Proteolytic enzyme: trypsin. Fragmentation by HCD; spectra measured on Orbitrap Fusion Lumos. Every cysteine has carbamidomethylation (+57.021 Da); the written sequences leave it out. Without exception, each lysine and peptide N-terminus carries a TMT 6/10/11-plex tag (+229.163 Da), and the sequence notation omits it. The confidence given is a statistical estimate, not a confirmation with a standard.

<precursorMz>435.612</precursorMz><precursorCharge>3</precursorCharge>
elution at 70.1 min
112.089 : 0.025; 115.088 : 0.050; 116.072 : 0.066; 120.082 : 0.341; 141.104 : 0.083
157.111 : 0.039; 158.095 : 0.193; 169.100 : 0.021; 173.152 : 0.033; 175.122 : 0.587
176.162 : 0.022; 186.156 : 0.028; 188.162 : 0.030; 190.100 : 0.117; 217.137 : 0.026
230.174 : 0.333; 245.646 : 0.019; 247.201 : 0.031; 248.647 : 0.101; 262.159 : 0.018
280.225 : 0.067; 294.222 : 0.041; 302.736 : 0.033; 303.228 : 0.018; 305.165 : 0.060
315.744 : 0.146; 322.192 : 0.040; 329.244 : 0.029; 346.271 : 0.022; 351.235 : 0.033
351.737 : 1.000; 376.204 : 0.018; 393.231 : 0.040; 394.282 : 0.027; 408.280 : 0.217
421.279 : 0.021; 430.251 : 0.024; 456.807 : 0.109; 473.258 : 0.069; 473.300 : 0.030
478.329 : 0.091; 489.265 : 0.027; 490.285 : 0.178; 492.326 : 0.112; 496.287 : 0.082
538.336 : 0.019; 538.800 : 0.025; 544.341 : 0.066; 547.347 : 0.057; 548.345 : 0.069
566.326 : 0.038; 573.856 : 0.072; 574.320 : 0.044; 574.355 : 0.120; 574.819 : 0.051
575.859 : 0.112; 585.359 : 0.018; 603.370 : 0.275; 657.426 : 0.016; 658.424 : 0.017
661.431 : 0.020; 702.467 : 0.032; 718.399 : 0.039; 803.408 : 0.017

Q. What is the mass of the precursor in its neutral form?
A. In daltons, 1303.814, from (m/z − 1.00728) × 3.

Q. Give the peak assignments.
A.
- 175.12: y1 +R
- 322.19: y2 +F
- 393.23: y3 +A
- 490.29: y4 +P
- 245.65: y4++
- 603.37: y5 +L
- 718.40: y6 +D
- 294.22: b1++ +K
- 702.47: b2 +D
- 351.74: b2++
- 408.28: b3++ +L
- 456.81: b4++ +P
- 492.33: b5++ +A
- 157.11: y1-H2O
- 158.10: y1-NH3
- 305.17: y2-NH3
- 376.20: y3-NH3
- 473.26: y4-NH3
- 141.10: PA-CO internal
- 169.10: PA internal
- 112.09: imm. R-NH3
- 120.08: imm. F
- 230.17: tag ion

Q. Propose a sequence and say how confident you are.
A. KDLPAFR
Chance of being right: 99%

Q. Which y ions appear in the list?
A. y1, y2, y3, y4, y5 and y6.

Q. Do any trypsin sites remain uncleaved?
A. Missed after K1; count 1.

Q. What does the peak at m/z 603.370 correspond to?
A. For m/z 603.370, the assignment is y5: the last 5 residues (LPAFR), charge 1+.

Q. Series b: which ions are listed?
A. b1, b2, b3, b4 and b5.